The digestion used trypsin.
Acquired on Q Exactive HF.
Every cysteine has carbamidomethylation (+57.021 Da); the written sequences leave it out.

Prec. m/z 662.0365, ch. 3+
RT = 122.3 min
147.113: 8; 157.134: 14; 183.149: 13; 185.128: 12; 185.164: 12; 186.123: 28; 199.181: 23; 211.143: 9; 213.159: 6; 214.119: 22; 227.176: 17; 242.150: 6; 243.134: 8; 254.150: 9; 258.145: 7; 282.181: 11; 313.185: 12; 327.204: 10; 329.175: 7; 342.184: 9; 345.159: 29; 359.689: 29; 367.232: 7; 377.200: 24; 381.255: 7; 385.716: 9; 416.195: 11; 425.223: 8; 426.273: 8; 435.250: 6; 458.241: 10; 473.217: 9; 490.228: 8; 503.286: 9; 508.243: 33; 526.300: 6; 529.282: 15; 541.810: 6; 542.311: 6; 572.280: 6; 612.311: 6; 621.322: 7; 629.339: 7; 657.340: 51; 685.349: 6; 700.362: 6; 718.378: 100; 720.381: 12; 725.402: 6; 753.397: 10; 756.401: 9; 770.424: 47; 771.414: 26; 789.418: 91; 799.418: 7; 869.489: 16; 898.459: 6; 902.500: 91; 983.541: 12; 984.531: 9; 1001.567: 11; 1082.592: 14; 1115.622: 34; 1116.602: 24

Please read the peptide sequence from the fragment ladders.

The precursor at m/z 662.0365 with charge 3+ has a neutral mass of 1983.088 Da.

y fragments, read from the C-terminus, starting with one water and one proton (19.018):
y1 147.113: +128.095 = K
y3 377.200: +230.087 = a gap (could be E + T, in either order)
y4 508.243: +131.043 = M
y5 621.322: +113.079 = L/I
y6 718.378: +97.056 = P
y7 789.418: +71.040 = A
y8 902.500: +113.082 = L/I
y9 1001.567: +99.067 = V
y10 1115.622: +114.055 = N
Mass difference, last y ion to MH+: 868.47 = residues not identified by this step

b series read N-terminus first; origin at a proton (1.007):
b2 185.128: +184.121 = a gap (could be A + L/I, in either order)
b3 345.159: +160.031 = C(+57.02)
b4 458.241: +113.082 = L/I
b5 529.282: +71.041 = A
b6 657.340: +128.058 = Q
b7 770.424: +113.084 = L/I
b8 869.489: +99.065 = V
b9 983.541: +114.052 = N
b10 1082.592: +99.051 = V

Combined: [184.121]CLAQLVNVLAPLM[230.087]K. These steps give only the mass of each gap. Leu and Ile weigh the same, so both are written L.

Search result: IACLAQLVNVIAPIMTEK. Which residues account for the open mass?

184.121: IA, 184.121 by calculation
230.087: TE, 230.090 by calculation
Calculated mass 1983.090 Da; observed 1983.088 Da.

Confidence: firm, 99%
Peak annotations: y1 (147.113), a2 (157.134), internal PI-CO (183.149), b2 (185.128), internal LV-CO (185.164), internal VN-CO (186.123), internal PI (211.143), internal LV (213.159), internal VN (214.119), internal QL (242.150), y2-H2O (258.145), internal IAP (282.181), internal LAQ (313.185), internal LVN (327.204), internal PIM (342.184), b3 (345.159), y6++ (359.689), y3 (377.200), internal ACLA (416.195), internal LAQL (426.273), b4 (458.241), internal CLAQ (473.217), y4-H2O (490.228), y4 (508.243), b5 (529.282), y5 (621.322), a6 (629.339), b6 (657.340), y6-H2O (700.362), y6 (718.378), b7-NH3 (753.397), b7 (770.424), y7-H2O (771.414), y7 (789.418), b8 (869.489), y8 (902.500), b9 (983.541), y9-NH3 (984.531), y9 (1001.567), b10 (1082.592), y10 (1115.622)